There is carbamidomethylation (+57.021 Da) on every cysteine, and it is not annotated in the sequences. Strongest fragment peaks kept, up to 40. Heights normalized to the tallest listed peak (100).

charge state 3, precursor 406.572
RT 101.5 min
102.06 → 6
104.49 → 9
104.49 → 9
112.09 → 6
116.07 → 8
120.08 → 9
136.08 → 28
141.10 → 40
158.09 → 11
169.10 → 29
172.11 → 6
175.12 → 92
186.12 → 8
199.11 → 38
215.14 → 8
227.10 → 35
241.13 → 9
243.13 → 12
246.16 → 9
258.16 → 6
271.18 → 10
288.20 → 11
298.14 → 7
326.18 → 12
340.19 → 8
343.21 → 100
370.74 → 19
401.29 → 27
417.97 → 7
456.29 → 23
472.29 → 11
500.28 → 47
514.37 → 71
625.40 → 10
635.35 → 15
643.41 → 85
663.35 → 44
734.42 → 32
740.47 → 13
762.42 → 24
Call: TRLEYVIPAR
Match confidence: 0.99
Modified residues: none | Monoisotopic mass: 1216.6928 Da | Share of listed intensity explained: 54% | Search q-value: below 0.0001 | Observed mass: 1216.694 Da | Order taken from the database: T1-R2
Assigned peaks: y(1) (175.12), y(2) (246.16), y(3) (343.21), y(3)^2 (172.11), y(4) (456.29), b(2) (258.16), b(3)^2 (186.12), b(4) (500.28), b(5) (663.35), b(6) (762.42), y(1)-NH3 (158.09), y(3)-NH3 (326.18), b(2)-NH3 (241.13), a(4) (472.29), a(5) (635.35), a(6) (734.42), internal LE-CO (215.14), internal LE (243.13), E immonium (102.06), R-NH3 immonium (112.09), Y immonium (136.08)
Another precursor seems to contribute: APEIILR, 2+, precursor 406.26. Ions: b(2) (169.10), y(2) (288.20), b(3) (298.14), y(3) (401.29), y(4) (514.37), y(5) (643.41), y(6) (740.47)

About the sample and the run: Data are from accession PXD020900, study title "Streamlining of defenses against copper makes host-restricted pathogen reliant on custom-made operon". The biological material was derived from Bordetella bronchiseptica. Sample details: material: cells; medium: Stainer-Scholte medium. Protein cleavage by trypsin. These spectra were measured on Q Exactive.